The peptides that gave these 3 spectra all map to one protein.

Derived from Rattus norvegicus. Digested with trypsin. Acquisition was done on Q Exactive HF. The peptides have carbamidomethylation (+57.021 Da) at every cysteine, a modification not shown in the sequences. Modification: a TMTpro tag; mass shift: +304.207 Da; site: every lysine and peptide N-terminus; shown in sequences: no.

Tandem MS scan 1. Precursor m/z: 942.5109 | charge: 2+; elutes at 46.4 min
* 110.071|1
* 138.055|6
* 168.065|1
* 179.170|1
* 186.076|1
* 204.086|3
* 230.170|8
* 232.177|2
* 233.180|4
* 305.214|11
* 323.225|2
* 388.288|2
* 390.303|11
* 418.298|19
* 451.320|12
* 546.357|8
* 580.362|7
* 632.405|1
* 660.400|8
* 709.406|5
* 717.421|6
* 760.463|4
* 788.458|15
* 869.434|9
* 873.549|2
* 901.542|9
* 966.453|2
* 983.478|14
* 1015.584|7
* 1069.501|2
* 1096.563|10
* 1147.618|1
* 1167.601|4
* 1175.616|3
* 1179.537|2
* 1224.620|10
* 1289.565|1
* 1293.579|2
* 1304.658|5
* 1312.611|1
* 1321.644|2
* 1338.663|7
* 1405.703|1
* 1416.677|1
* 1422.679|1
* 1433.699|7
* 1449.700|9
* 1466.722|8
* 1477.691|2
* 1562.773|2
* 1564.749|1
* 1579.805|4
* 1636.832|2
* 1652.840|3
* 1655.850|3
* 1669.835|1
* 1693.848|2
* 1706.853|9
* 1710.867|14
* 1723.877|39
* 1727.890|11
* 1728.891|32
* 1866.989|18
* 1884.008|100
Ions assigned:
  451.320 y1
  580.362 y2
  709.406 y3
  869.434 y4
  983.478 y5
  1096.563 y6
  1167.601 y7
  1224.620 y8
  1338.663 y9
  1466.722 y10
  418.298 b1
  546.357 b2
  660.400 b3
  717.421 b4
  788.458 b5
  901.542 b6
  1015.584 b7
  1175.616 b8
  1304.658 b9
  1433.699 b10
  966.453 y5-NH3
  1321.644 y9-NH3
  1449.700 y10-NH3
  1416.677 b10-NH3
  390.303 a1
  632.405 a3
  760.463 a5
  873.549 a6
  1147.618 a8
  1405.703 a10
  1884.008 precursor
  305.214 cleaved tag
Top hit: IQNGALNCEEK [0.99]

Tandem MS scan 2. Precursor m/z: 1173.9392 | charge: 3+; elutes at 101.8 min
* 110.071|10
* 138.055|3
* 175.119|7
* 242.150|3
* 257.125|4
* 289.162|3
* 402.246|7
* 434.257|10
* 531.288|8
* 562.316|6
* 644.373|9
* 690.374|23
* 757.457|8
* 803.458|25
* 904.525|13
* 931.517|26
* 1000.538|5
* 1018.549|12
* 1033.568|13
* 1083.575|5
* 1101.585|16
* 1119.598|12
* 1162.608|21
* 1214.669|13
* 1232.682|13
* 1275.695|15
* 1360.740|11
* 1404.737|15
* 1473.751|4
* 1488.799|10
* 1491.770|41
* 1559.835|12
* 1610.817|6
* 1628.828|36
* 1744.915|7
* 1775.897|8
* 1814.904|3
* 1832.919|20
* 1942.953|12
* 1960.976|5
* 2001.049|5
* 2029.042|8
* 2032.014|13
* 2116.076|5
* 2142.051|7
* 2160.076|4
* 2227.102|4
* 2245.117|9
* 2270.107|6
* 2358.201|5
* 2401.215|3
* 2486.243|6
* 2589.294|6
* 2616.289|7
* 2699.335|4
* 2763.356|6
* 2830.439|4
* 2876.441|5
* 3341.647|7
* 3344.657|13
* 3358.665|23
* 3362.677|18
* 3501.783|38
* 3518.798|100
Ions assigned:
  175.119 y1
  289.162 y2
  402.246 y3
  531.288 y4
  644.373 y5
  757.457 y6
  904.525 y7
  1033.568 y8
  1162.608 y9
  1275.695 y10
  1404.737 y11
  1491.770 y12
  1628.828 y13
  1775.897 y14
  1832.919 y15
  1960.976 y16
  2032.014 y17
  2160.076 y18
  2401.215 y20
  2589.294 y22
  2830.439 y24
  434.257 b1
  562.316 b2
  690.374 b3
  803.458 b4
  931.517 b5
  1018.549 b6
  1119.598 b7
  1232.682 b8
  1360.740 b9
  1488.799 b10
  1559.835 b11
  1744.915 b13
  2029.042 b15
  2116.076 b16
  2245.117 b17
  2358.201 b18
  2616.289 b20
  2763.356 b21
  2876.441 b22
  1473.751 y12-H2O
  1610.817 y13-H2O
  1814.904 y15-H2O
  1942.953 y16-H2O
  2142.051 y18-H2O
  2270.107 y19-H2O
  2699.335 y23-H2O
  1000.538 b6-H2O
  1101.585 b7-H2O
  1214.669 b8-H2O
  2227.102 b17-H2O
  2001.049 a15
  242.150 int QL
  257.125 int QQ
  110.071 imm(H)
Top hit: EQQLQSTLQQAQGFHSEIEEFLLELNR [0.99]

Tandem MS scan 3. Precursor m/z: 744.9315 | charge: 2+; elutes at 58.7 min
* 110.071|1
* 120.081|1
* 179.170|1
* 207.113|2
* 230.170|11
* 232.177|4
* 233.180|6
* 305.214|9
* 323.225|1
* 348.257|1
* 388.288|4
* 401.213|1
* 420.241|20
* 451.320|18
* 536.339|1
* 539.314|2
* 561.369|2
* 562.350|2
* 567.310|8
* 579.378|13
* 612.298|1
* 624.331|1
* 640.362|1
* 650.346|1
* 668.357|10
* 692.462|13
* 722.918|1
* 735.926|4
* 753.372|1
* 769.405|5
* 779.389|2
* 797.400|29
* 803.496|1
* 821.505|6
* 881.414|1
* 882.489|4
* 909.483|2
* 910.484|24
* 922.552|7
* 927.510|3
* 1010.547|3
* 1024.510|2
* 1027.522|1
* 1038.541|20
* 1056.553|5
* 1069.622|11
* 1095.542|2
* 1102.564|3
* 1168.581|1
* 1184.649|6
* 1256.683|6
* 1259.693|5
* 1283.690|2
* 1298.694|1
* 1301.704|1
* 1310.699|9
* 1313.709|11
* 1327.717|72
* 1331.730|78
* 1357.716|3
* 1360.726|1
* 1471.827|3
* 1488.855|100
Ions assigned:
  451.320 y1
  579.378 y2
  692.462 y3
  821.505 y4
  922.552 y5
  1069.622 y6
  420.241 b1
  567.310 b2
  668.357 b3
  797.400 b4
  910.484 b5
  1038.541 b6
  561.369 y2-H2O
  562.350 y2-NH3
  803.496 y4-H2O
  650.346 b3-H2O
  779.389 b4-H2O
  539.314 a2
  640.362 a3
  769.405 a4
  882.489 a5
  1010.547 a6
  735.926 precursor-H2O 2+
  1488.855 precursor
  120.081 imm(F)
  305.214 cleaved tag
Top hit: DFTELQK [0.99]

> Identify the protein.
Microtubule-actin cross-linking factor 1 (Macf1, D3ZHV2).